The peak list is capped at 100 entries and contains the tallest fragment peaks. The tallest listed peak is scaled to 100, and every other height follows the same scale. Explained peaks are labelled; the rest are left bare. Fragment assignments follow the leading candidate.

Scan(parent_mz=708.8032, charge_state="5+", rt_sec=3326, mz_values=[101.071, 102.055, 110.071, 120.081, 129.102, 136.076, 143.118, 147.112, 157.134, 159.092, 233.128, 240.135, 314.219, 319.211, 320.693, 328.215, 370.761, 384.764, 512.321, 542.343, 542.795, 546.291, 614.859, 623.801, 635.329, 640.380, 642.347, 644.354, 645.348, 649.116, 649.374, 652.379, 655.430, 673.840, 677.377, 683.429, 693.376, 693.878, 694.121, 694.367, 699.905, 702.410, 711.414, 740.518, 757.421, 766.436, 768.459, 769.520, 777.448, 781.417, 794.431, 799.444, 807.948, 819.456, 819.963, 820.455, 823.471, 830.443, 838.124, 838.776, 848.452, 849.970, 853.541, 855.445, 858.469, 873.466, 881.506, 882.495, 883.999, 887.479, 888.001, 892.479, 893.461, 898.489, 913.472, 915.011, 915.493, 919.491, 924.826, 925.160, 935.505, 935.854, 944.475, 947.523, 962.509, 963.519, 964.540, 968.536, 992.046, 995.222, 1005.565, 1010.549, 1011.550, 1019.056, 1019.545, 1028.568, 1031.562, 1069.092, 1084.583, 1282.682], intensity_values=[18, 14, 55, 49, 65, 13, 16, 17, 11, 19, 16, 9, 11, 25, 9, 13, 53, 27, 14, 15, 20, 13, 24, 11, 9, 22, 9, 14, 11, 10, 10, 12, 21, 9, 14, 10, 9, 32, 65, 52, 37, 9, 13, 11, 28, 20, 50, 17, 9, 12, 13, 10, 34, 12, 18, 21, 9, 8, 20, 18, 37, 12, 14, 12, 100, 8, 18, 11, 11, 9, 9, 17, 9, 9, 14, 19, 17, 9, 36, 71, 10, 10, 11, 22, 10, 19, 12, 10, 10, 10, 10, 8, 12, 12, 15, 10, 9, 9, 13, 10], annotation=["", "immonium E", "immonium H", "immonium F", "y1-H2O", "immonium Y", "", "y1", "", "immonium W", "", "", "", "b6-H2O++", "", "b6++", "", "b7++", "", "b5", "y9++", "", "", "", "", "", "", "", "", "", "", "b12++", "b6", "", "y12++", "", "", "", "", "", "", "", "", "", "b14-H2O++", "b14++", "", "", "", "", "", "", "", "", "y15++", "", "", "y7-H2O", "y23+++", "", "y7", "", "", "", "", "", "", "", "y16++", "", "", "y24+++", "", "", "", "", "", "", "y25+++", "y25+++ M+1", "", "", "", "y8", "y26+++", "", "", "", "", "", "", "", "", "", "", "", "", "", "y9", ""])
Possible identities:
1. GRVTKLLPYGAFVELEKGVEGLVHVSELSWVK - good
Mods: none
Molecular formula: C165H263N41O45
Mass error: +6.9 ppm
Cleavages seen: 14 of 31
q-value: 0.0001
Source protein: 30S ribosomal protein S1 (Amuc_0247, B2UME1)
Species: Akkermansia muciniphila
Precursor neutral mass: 3538.980 Da
Residues whose order the peaks leave open: G1-K5, G10-F12, V13-E14, L15-E16, G18-E20, G21-V23, S26-V31

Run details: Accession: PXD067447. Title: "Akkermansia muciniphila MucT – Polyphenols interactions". Material from Akkermansia muciniphila ATCC BAA-835 was analysed. Experimental condition: strain: MucT (ATCC BAA-835); material: cells; medium: basal medium; treatment: vehicle control; time: 12 h. Peptides were produced with trypsin as the protease. The fragmentation method was HCD, and the measurements were made on Orbitrap Exploris 480.